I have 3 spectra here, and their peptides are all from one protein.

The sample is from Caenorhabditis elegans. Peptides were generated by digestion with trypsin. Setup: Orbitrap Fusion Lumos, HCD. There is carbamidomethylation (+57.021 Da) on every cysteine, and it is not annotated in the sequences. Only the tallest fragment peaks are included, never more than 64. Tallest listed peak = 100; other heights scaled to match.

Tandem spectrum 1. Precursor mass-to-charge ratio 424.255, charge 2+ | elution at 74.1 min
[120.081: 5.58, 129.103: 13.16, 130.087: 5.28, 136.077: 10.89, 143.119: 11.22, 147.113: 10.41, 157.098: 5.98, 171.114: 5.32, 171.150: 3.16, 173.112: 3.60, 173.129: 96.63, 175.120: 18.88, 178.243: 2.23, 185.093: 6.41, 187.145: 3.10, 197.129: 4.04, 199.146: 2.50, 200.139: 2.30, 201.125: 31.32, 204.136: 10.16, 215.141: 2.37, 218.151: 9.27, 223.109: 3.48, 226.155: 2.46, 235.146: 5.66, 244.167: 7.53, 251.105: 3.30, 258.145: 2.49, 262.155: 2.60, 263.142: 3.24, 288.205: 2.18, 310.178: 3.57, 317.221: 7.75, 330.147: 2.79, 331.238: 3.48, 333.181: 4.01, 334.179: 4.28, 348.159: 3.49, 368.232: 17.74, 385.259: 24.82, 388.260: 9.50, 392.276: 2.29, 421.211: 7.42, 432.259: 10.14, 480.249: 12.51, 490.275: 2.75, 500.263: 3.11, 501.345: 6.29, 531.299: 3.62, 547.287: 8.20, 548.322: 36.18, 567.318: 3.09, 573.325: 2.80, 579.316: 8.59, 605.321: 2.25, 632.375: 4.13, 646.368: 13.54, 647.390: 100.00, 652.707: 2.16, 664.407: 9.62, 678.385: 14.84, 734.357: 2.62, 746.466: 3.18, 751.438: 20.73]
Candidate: TVVYPLR
Estimated confidence: 0.99
Assignments:
Imm-Y	136.08
int(VV-CO)	171.15
a2	173.13
y1	175.12
int(VV)	199.15
b2	201.13
int(VY-CO)	235.15
int(VY)	263.14
y2	288.21
y3-NH3	368.23
y3	385.26
y4-NH3	531.30
y4	548.32
y5	647.39
y6	746.47

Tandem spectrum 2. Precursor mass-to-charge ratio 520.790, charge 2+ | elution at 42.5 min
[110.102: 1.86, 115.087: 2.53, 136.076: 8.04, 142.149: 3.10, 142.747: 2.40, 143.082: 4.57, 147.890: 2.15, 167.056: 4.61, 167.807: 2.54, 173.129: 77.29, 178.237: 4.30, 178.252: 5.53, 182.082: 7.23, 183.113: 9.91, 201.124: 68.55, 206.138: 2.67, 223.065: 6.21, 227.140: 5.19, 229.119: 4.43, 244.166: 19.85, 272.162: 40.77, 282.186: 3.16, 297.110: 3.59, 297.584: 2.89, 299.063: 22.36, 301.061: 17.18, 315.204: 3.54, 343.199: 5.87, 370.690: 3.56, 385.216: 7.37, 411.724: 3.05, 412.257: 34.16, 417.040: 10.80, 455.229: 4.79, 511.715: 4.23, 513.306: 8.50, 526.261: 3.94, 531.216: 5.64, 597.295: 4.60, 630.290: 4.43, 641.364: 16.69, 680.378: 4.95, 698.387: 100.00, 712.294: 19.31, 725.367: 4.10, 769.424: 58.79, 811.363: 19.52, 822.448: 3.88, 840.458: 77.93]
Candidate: SLAAGGATPAPK
Estimated confidence: 0.99
Assignments:
int(AA-CO)	115.09
int(AA)	143.08
a2	173.13
b2-H2O	183.11
b2	201.12
y2-NH3	227.14
y2	244.17
b3	272.16
y3	315.20
b4	343.20
y9²⁺	385.22
y10-H2O²⁺	411.72
y4	412.26
y5	513.31
y7	641.36
y8-H2O	680.38
y8	698.39
y9	769.42
y10-H2O	822.45
y10	840.46

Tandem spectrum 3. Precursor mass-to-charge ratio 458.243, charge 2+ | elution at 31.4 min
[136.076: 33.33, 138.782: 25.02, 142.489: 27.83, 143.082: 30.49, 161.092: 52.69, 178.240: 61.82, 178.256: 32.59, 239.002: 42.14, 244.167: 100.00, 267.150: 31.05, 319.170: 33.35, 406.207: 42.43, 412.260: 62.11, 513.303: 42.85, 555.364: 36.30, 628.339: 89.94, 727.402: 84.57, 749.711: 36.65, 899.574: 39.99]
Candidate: STVDTPAPK
Estimated confidence: 0.99
Assignments:
a2	161.09
y2	244.17
y8-NH3²⁺	406.21
y4	412.26
y5	513.30
y6	628.34
y7	727.40

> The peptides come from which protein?
Ribosomal L1 domain-containing protein (CELE_F53F4.11, Q20720).

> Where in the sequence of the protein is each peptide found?
SLAAGGATPAPK (43-54), STVDTPAPK (67-75), TVVYPLR (351-357).

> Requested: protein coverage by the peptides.
28 of the 543 residues, or 5%.